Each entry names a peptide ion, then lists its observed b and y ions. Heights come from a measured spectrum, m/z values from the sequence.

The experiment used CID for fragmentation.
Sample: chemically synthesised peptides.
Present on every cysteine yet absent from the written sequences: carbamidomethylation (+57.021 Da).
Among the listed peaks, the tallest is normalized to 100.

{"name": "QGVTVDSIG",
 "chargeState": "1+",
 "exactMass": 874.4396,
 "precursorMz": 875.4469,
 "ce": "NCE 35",
 "mz_array": [285.1557,386.2034,485.2718,490.2508,591.2985,600.2988,687.3308,747.3883,800.4149],
 "intensity_array": [3,3,19,5,17,41,21,10,100],
 "assignment": ["b3","b4","b5","y5","y6","b6","b7","y8","b8"]}

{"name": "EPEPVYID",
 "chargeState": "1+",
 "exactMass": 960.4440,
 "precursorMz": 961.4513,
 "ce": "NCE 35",
 "mz_array": [410.1922,552.2664,606.3134,715.3297,735.3560,828.4138],
 "intensity_array": [5,10,79,44,13,100],
 "assignment": ["y3","b5","y5","b6","y6","b7"]}

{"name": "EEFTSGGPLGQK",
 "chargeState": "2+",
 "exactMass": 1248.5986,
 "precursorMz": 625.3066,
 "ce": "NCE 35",
 "mz_array": [259.0925,275.1714,332.1928,372.2060,406.1609,422.7298,445.2769,496.2640,507.2086,542.3297,560.7853,594.2406,599.3511,651.2620,656.3726,708.2835,743.4046,844.4523,918.4203,975.4418,991.5208,1103.5004],
 "intensity_array": [11,2,32,2,8,9,2,38,7,18,2,8,39,4,100,3,95,44,7,1,27,5],
 "assignment": ["b2","y2","y3","y8 2+","b3","y9 2+","y4","y10 2+","b4","y5","y11 2+","b5","y6","b6","y7","b7","y8","y9","b9","b10","y10","b11"]}